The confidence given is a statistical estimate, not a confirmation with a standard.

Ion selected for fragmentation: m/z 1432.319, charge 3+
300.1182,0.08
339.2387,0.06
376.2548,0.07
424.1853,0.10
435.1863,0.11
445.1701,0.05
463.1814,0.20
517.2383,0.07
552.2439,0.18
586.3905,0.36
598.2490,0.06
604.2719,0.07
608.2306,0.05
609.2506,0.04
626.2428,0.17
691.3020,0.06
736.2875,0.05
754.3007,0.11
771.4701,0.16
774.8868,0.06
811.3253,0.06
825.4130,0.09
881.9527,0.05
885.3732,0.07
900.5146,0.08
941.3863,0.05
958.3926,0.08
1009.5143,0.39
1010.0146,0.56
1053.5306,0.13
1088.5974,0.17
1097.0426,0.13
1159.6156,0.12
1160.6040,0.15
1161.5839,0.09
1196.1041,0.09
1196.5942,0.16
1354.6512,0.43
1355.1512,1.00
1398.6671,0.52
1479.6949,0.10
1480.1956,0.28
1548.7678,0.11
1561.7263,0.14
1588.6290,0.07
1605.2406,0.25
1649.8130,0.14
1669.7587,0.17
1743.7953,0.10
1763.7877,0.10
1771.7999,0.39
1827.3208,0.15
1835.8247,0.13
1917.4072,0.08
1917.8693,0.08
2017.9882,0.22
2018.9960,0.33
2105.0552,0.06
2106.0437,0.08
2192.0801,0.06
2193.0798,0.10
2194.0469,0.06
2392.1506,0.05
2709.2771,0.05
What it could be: {"DSPYYQGFESYYSPGYAQSSPGTLTSSSQAGMEGQPLKTK": "99%"}
PTMs: none
Molecular formula: C189H276N46O67S
Monoisotopic mass: 4293.9325 Da
Backbone bonds with an ion: 18 of 39
Protein match: Zinc finger protein 609 (Znf609, Q8BZ47)
Residues: 887-926
Taxon: Mus musculus
Residues the ladder does not order: D1-P3, E9-S13, P14-Q18, P21-T23, S26-Q29, A30-M32, G34-Q35, P36-L37, K38-K40
Ion assignments:
m/z 300.1182: b3
m/z 339.2387: int(PLK)
m/z 376.2548: y3
m/z 424.1853: int(PYY)
m/z 435.1863: a4
m/z 445.1701: b4-H2O
m/z 463.1814: b4
m/z 517.2383: int(PGYAQ)
m/z 552.2439: int(PYYQ)
m/z 586.3905: y5
m/z 598.2490: a5
m/z 604.2719: int(PGYAQS)
m/z 608.2306: b5-H2O
m/z 626.2428: b5
m/z 736.2875: b6-H2O
m/z 754.3007: b6
m/z 771.4701: y7
m/z 774.8868: y15²⁺
m/z 811.3253: b7
m/z 825.4130: y16²⁺
m/z 881.9527: y17²⁺
m/z 900.5146: y8
m/z 958.3926: b8
m/z 1009.5143: y20²⁺
m/z 1010.0146: y20²⁺ 13C
m/z 1159.6156: y11
m/z 1354.6512: y27²⁺
m/z 1355.1512: y27²⁺ 13C
m/z 1548.7678: y15
m/z 1649.8130: y16
m/z 2105.0552: y21
m/z 2106.0437: y21 13C
m/z 2192.0801: y22
m/z 2193.0798: y22 13C

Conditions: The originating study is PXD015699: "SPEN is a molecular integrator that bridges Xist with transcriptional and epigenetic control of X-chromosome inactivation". The material is from Mus musculus. The sample: material: nuclear extract; extract: GFP-trap immunoprecipitate. Proteolysis was carried out with trypsin. Tandem mass spectra were obtained on Q Exactive HF-X by means of HCD fragmentation.